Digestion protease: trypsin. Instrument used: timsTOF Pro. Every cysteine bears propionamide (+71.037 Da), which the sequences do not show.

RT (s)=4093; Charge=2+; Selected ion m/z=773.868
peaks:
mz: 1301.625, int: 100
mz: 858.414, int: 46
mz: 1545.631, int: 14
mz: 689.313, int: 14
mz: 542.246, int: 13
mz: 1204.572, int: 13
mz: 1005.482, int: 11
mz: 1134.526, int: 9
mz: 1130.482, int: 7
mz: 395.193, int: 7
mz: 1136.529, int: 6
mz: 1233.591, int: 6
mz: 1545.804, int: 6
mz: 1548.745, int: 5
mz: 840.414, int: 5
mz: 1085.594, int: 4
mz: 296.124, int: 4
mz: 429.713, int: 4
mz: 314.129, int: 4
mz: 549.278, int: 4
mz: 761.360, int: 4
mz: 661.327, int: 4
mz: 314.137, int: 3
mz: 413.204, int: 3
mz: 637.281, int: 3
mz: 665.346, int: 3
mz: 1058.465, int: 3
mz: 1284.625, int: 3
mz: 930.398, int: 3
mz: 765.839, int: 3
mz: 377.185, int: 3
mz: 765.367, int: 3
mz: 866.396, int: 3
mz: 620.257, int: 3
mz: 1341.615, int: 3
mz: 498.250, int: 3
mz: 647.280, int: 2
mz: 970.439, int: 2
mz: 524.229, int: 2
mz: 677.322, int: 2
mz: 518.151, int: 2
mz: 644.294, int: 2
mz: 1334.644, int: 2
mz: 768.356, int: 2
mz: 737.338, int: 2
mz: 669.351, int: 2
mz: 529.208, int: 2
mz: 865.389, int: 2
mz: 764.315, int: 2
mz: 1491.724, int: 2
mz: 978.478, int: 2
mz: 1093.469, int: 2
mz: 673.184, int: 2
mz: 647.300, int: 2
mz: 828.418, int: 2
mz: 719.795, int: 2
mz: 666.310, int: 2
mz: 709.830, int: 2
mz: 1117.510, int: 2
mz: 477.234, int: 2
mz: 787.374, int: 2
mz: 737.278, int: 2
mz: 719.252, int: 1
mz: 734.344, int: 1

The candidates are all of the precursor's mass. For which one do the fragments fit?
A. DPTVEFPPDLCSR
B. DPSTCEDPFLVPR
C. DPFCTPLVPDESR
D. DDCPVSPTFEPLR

Option A, DPTVEFPPDLCSR. Series b and y, matched ions: 12 for A, 1 for B, 1 for C and 0 for D.

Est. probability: 0.99
Labelled peaks:
b3-H2O	296.124
b3	314.137
b4-H2O	395.193
b4	413.204
y7^2	429.713
internal TVEF	477.234
b5-H2O	524.229
b5	542.246
y4	549.278
y5-NH3	647.280
b6	689.313
y6	761.360
b7-H2O	768.356
y7-H2O	840.414
y7	858.414
y8	1005.482
y9-NH3	1117.510
y9	1134.526
y10	1233.591
y11	1334.644